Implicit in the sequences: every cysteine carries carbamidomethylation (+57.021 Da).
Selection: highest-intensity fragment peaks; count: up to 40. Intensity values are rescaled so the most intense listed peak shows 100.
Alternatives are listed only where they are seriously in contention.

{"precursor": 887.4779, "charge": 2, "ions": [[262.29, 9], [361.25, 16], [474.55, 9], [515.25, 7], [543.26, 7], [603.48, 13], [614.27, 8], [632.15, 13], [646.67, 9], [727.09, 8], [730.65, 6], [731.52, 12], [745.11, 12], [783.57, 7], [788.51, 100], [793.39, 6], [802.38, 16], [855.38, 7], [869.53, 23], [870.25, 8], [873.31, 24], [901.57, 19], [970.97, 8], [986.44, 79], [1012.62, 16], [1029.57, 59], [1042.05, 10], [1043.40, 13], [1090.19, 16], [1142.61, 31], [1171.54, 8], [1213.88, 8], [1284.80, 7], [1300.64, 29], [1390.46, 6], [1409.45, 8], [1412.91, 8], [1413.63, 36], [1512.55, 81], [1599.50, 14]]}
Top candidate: AVFGDAALQLGQELVSR (confident, 99%)
Calculated mass: 1772.9421 Da | Precursor mass error: -0.5 ppm | Intensity explained: 82% | Protein match: Probable cytokinin riboside 5'-monophosphate phosphoribohydrolase LOGL1 (LOGL1, Q8LR50) | Residues: 33-49 | Taxon: Oryza sativa
Fragment assignments: y2 at 262.29 | y3 at 361.25 | y4 at 474.55 | y9(2+) at 515.25 | b6-H2O at 543.26 | y5 at 603.48 | b7-H2O at 614.27 | b7 at 632.15 | y6 at 731.52 | y7 at 788.51 | y15-H2O(2+) at 793.39 | y15(2+) at 802.38 | b9-H2O at 855.38 | b9 at 873.31 | y8 at 901.57 | b10 at 986.44 | y9-NH3 at 1012.62 | y9 at 1029.57 | b11 at 1043.40 | y10 at 1142.61 | b12 at 1171.54 | y11 at 1213.88 | y12 at 1284.80 | b13 at 1300.64 | b14 at 1413.63 | b15 at 1512.55

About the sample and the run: Species sampled: Oryza sativa. Digestion of the proteins employed trypsin. Measurements were performed with LTQ Orbitrap as the instrument. The fragment scans are low resolution (about ±0.5 m/z).